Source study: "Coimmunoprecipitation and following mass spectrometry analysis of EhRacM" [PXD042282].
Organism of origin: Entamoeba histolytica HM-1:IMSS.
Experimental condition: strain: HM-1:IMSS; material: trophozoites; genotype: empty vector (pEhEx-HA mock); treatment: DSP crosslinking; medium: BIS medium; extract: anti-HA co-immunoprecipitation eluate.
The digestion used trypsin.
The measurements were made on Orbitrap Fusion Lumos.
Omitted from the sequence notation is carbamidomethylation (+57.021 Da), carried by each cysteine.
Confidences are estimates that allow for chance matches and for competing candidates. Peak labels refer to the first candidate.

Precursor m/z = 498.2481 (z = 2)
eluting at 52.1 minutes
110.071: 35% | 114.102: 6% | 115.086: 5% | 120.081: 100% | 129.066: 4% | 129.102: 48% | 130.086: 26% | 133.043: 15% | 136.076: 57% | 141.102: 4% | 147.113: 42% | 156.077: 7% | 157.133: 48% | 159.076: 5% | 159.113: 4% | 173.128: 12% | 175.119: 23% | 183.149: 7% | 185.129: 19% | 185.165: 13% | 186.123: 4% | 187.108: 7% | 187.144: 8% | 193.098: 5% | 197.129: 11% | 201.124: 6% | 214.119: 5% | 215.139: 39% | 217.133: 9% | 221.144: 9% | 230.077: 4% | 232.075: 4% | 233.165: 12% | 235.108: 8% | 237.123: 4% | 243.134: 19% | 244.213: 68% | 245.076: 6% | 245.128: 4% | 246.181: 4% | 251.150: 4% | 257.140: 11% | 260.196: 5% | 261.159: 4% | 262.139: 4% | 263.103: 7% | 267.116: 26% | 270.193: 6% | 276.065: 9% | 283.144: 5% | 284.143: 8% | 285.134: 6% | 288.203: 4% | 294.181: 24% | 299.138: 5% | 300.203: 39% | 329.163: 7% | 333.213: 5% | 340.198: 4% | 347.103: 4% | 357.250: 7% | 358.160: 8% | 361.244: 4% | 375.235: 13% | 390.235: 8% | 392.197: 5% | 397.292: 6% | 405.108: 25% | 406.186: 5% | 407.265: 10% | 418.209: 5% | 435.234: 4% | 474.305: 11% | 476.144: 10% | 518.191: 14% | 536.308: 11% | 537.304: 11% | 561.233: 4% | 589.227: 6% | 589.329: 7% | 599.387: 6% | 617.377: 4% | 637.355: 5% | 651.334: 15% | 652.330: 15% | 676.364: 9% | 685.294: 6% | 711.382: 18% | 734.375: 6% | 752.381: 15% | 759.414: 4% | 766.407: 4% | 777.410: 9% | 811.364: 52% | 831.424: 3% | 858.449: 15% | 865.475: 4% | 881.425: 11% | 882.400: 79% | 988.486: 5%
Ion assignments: 120.081 imm(F) | 129.102 y1-H2O | 130.086 y1-NH3 | 133.043 imm(C(cam)) | 147.113 y1 | 157.133 a2 | 185.129 b2 | 294.181 y2 | 347.103 internal ACD | 358.160 internal DEL | 390.235 y3-NH3 | 405.108 internal CDE | 406.186 y6²⁺ | 407.265 y3 | 476.144 internal ACDE | 518.191 internal CDEL | 536.308 y4 | 561.233 a5 | 589.227 b5 | 651.334 y5 | 811.364 y6 | 882.400 y7
Top hit: IACDELFK, probability 99%
Mods: only the fixed ones
Share of listed intensity explained: 42%
Bond coverage: 7 of 7
Taxon: Entamoeba histolytica
Residues whose order the peaks leave open: none